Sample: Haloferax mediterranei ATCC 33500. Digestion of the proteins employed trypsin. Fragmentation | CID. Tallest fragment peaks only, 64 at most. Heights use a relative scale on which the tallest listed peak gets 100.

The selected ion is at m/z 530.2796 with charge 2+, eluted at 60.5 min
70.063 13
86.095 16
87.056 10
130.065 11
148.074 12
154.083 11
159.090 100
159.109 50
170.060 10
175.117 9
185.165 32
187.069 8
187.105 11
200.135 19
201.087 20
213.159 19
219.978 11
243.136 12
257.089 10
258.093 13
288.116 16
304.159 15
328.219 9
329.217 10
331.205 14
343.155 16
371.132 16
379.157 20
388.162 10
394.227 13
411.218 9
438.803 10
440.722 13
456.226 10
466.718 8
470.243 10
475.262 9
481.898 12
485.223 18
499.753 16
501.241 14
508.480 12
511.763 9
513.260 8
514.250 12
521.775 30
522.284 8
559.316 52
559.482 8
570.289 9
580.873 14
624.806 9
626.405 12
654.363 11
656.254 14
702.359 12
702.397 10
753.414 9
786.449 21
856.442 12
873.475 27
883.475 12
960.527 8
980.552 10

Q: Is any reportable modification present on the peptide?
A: No, there is none to report.

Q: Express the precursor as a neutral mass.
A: Using (m/z − 1.00728) × 2, the mass is 1058.545 Da.

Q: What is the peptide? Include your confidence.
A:
1. WSNLGDVIR - 90%

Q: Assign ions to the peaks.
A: [(175.117, "y1"), (559.316, "y5"), (786.449, "y7"), (873.475, "y8"), (388.162, "b3"), (501.241, "b4"), (243.136, "y4-NH3(2+)"), (856.442, "y8-NH3"), (371.132, "b3-NH3"), (656.254, "b6-NH3"), (521.775, "precursor-NH3(2+)"), (86.095, "imm. L/I"), (87.056, "imm. N"), (159.090, "imm. W")]

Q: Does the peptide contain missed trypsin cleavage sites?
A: No site was missed.

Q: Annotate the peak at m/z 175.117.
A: m/z 175.117 represents y1, namely the last residue (R), charge 1+.

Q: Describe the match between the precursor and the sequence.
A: Expected m/z 530.2827; deviation -5.9 ppm.